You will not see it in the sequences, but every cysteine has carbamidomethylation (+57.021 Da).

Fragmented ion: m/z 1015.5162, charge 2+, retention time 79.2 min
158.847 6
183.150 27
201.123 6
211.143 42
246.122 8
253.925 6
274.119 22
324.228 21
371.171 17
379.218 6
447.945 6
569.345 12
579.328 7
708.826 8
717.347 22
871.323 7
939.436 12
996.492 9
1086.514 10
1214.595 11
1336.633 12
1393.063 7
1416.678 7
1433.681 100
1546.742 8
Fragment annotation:
y9 996.492
y12 +PQD 1336.633
y13 +P 1433.681
y13²⁺ 717.347
b2 +SW 274.119
b3 +P 371.171
y13-NH3 1416.678
y13-NH3²⁺ 708.826
b5-H2O 579.328
a2 246.122
int PI-CO 183.150
int SL 201.123
int PI 211.143
int PIL 324.228
Call: SWPILPPQDTSLAEFKNS
How sure: 90%
Runners-up: none found
Mods: none
Elemental formula: C93H140N22O29
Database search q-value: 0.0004
Neutral mass: 2029.018 Da

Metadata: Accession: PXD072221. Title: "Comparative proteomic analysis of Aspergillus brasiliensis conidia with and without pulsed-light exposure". Organism(s): Aspergillus brasiliensis CBS 101740. Proteins were subjected to digestion with trypsin. Measured on Q Exactive HF.